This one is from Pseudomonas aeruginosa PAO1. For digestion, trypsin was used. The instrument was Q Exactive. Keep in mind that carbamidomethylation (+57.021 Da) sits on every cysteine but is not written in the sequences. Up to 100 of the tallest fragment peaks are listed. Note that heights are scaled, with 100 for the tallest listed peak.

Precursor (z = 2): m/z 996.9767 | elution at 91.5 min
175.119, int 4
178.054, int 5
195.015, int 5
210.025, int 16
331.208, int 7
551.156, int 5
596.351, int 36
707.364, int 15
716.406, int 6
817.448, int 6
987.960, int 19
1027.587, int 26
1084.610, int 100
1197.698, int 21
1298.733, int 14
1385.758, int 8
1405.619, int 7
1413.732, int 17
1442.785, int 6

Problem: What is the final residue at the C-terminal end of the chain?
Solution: Residue: arginine (R).

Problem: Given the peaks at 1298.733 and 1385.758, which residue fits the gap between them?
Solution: Observed 87.025, residue mass 87.032, matched to serine (S).

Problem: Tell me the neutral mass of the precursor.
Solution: Taking the proton mass 1.00728 off the m/z and then multiplying by 2 gives 1991.939 Da.

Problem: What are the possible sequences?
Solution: SDMGCGSTIGPITASQVGVR (0.99)

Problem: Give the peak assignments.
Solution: 175.119: y1 | 331.208: y3 | 716.406: y7 | 817.448: y8 | 1027.587: y10 | 1084.610: y11 | 1197.698: y12 | 1298.733: y13 | 1385.758: y14 | 1442.785: y15 | 551.156: b5 | 987.960: p-H2O^2

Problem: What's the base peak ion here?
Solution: Peak m/z 1084.610 -> y11: the last 11 residues (GPITASQVGVR), charge 1+.

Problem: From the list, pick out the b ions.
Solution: b5.